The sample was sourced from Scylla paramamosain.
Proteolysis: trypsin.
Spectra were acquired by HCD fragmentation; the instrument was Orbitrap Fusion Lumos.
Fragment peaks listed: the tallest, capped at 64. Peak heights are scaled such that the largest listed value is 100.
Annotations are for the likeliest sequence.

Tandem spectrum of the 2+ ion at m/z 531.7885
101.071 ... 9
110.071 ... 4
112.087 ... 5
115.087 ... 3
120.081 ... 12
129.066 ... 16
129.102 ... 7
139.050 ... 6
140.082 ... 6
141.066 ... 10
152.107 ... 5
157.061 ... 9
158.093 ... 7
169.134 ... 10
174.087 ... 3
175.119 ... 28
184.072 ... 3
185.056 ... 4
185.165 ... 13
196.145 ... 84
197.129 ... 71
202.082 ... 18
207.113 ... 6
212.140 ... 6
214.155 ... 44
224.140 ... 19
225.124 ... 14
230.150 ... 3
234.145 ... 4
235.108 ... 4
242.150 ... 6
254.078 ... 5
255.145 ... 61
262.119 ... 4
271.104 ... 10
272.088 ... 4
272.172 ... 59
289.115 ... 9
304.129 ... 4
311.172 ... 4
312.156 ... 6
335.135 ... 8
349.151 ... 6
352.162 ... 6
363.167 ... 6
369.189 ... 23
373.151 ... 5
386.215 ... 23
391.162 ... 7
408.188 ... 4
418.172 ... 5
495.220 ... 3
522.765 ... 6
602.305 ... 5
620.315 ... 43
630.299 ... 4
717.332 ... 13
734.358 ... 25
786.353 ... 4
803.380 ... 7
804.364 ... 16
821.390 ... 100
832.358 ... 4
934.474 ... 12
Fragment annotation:
- 234.145: y2 +SK
- 129.102: y1-18
- 185.165: a2
Likeliest peptide: VIATDTDLSK (prob. 55%); another sequence or form (prob. 45%)
Measured neutral mass: 1061.562 Da
Looks chimeric with: QLSNSFNPR, charge 2, m/z 531.77; its peaks: y1 175.119, b2 242.150, y2 272.172, y3 386.215, y5 620.315, y6 734.358, y7 821.390, y8 934.474